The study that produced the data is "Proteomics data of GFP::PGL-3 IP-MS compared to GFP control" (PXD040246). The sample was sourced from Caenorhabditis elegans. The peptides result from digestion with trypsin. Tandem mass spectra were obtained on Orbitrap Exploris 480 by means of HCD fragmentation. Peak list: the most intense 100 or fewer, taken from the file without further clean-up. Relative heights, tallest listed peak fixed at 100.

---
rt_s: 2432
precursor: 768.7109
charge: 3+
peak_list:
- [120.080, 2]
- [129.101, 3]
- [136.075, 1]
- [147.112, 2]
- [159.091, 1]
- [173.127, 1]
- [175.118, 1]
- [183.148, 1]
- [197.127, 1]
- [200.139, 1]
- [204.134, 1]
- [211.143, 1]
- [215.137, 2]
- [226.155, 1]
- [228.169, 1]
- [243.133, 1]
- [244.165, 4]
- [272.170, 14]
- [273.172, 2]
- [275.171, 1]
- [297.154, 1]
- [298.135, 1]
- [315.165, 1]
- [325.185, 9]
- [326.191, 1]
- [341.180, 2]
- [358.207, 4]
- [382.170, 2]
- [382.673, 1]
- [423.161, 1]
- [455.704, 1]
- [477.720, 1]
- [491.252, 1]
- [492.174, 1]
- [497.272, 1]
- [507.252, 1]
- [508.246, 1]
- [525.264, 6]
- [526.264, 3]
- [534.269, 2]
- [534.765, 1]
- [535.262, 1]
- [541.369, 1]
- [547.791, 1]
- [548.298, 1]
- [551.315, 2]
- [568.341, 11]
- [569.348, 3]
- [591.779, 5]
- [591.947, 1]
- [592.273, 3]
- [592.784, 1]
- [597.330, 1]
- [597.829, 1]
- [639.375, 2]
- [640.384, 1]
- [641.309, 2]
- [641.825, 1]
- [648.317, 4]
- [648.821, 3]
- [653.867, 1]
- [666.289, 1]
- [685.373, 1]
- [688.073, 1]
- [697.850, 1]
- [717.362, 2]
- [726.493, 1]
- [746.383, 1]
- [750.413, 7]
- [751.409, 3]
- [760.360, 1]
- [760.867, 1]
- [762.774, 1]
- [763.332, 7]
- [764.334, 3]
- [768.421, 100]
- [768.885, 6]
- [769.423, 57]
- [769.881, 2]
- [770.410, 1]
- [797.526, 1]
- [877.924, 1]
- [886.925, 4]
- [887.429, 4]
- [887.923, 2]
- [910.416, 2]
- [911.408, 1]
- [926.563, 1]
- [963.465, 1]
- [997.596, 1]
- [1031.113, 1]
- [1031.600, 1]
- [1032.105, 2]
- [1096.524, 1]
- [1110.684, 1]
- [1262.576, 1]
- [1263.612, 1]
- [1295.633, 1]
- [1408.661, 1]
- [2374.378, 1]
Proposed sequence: IPGGSVQHYQIDVFPDKC(triox)PR
Probability correct: 85%
Runners-up: none in contention
Modified residues: trioxidation on C18 | Calculated monoisotopic mass: 2303.1005 Da | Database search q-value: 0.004 | Source protein: Protein argonaute-1 (alg-2, O16720) | Residues the ladder does not order: I1-P2, S5-Q10, I11-D12, D16-K17
Labelled peaks:
272.17  y2+
325.19  b4+
763.33  y6+
525.26  b10-H2O++
648.32  b12++
764.33  y6+ isotope
648.82  b12++ isotope
341.18  internal-PDK
382.17  y6++
910.42  y7+
273.17  y2+ isotope
120.08  immonium F
534.27  b10++
183.15  a2+
455.70  y7++
211.14  b2+
297.15  internal-SVQ-H2O
423.16  y3+
326.19  b4+ isotope
666.29  y5+
315.17  internal-SVQ
492.17  internal-PDKC(triox)
1295.63  b12+
175.12  y1+
697.85  b13++
136.08  immonium Y
382.67  y6++ isotope